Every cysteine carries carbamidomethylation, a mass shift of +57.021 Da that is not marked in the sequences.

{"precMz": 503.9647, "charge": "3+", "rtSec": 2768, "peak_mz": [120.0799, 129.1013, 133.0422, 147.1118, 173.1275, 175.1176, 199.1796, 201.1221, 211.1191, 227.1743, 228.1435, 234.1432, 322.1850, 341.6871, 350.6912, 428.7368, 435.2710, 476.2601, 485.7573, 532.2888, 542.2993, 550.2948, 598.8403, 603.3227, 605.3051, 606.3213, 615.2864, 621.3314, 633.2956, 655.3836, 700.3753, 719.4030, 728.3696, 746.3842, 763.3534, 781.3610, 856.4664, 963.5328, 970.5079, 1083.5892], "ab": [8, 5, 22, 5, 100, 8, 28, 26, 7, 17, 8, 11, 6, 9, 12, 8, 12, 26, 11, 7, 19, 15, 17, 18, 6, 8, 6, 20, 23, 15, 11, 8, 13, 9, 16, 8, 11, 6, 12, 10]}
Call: SIIIINHIQMLSK
P(correct): 0.99
Error: -1.7 ppm; Protein: DNA replication licensing factor MCM3 (mcm-3, Q9XVR7); Location: 263-275; Precursor neutral mass: 1508.872 Da
Ions assigned:
129.1013  y1-H2O
147.1118  y1
173.1275  a2
199.1796  internal II-CO
201.1221  b2
227.1743  internal II
234.1432  y2
428.7368  y7^2+
485.7573  y8^2+
542.2993  y9^2+
598.8403  y10^2+
606.3213  y5
655.3836  y11^2+
719.4030  y6
856.4664  y7
970.5079  y8
1083.5892  y9

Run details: The biological material was derived from Caenorhabditis elegans. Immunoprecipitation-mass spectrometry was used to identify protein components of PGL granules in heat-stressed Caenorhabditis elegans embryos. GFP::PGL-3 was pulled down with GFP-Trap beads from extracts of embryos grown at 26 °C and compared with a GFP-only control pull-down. Recorded for this sample: material: embryos; treatment: heat stress (26 °C); extract: GFP-Trap immunoprecipitation. Proteins were digested with trypsin. Data were collected with HCD fragmentation on Orbitrap Exploris 480.